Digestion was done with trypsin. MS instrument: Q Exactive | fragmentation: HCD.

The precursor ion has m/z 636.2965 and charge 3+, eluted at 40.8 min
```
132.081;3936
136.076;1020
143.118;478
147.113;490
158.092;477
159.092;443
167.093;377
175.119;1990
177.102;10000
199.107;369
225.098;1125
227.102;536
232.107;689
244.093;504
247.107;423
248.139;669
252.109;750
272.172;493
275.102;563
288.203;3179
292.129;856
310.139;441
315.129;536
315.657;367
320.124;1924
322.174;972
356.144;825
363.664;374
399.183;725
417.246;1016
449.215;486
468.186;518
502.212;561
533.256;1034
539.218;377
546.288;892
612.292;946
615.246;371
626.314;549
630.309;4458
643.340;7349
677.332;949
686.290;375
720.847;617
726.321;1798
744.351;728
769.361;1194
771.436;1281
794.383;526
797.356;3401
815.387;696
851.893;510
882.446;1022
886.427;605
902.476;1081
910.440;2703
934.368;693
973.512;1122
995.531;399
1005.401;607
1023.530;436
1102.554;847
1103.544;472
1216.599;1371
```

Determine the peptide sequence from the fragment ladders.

Taking the precursor at m/z 636.2965 with its charge of 3+, we get a neutral mass of 1905.868 Da.

The y ladder begins at 19.018 (water plus a proton) and is read from the C-terminus:
y1 175.119: +156.101 = R
y2 288.203: +113.084 = L/I
y3 417.246: +129.043 = E
y4 546.288: +129.042 = E
y5 643.340: +97.052 = P
y6 771.436: +128.096 = K
y7 902.476: +131.040 = M
y8 973.512: +71.036 = A
y9 1102.554: +129.042 = E
y10 1216.599: +114.045 = N
Step from the last y ion to MH+: 690.28 = an unassigned stretch

b-ion series, N-terminus onward, starting at 1.007 (a proton):
b(n) 320.124: +319.117 = an unassigned stretch
b(n) 934.368: +614.244 = an unassigned stretch
b(n) 1005.401: +71.033 = A

From b 320.124, y 1216.599 and the neutral mass: 371.16 = an unassigned stretch

So far the sequence reads {319.117}{371.16}NEAMKPEELR, with masses in place of the unread parts. Leu and Ile weigh the same, so both are written L.

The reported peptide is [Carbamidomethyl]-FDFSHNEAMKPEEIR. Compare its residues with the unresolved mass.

- [Carbamidomethyl]-FD: calculated 319.117, observed 319.117
- FSH: calculated 371.159, observed 371.16
Total: 1905.868 Da calculated, 1905.868 Da from the precursor.

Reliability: probable
Fragment annotation: y1-NH3 (158.092), y1 (175.119), a1 (177.102), internal-PE-CO (199.107), internal-SH (225.098), internal-PE (227.102), internal-NE (244.093), internal-HN (252.109), y2 (288.203), a2 (292.129), internal-NEA (315.129), b2 (320.124), y5 2+ (322.174), internal-PEE (356.144), y3 (417.246), internal-SHNE (468.186), y4 (546.288), y5-NH3 (626.314), y5 (643.340), y11 2+ (677.332), y12 2+ (720.847), y6 (771.436), y13 2+ (794.383), y14 2+ (851.893), y7 (902.476), b7 (934.368), y8 (973.512), b8 (1005.401), y9 (1102.554), y10 (1216.599)